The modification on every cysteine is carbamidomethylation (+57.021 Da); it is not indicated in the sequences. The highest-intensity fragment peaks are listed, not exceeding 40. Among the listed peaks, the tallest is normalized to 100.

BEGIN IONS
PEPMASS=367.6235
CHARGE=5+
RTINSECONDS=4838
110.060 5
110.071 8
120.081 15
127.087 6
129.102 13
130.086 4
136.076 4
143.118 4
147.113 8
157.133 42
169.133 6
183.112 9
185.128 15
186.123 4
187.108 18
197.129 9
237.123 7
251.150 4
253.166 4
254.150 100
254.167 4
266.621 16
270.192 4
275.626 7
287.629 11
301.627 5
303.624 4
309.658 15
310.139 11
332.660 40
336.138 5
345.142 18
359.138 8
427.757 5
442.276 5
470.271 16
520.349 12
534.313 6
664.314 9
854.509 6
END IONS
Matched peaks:
470.271,b4
129.102,y1-H2O
147.113,y1
110.071,imm H
534.313,y9(2+)
127.087,b2-NH3(2+)
854.509,y7
427.757,y7(2+)
442.276,a4
270.192,b2
253.166,b2-NH3
130.086,y1-NH3
Possible peptides:
1) LRAEIAINVHLDTLKK | very likely
Modifications: none
Molecular formula: C82H144N24O23
Theoretical neutral mass: 1833.0836 Da
Share of listed intensity explained: 17%
Backbone bonds with an ion: 5 of 15
Protein: Cyclic nucleotide-gated channel alpha-1 (CNGA1, Q00194)
Protein positions: 459-474
Species: Bos taurus

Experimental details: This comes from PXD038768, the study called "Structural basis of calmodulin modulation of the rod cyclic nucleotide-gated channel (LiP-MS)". Derived from Bos taurus. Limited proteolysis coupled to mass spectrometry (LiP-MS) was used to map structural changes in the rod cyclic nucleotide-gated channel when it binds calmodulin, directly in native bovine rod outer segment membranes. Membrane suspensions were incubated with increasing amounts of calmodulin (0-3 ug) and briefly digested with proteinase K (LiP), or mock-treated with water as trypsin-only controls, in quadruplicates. Cleavage enzyme: trypsin. Mass spectrometer: Orbitrap Exploris 480. Fragmentation method: HCD.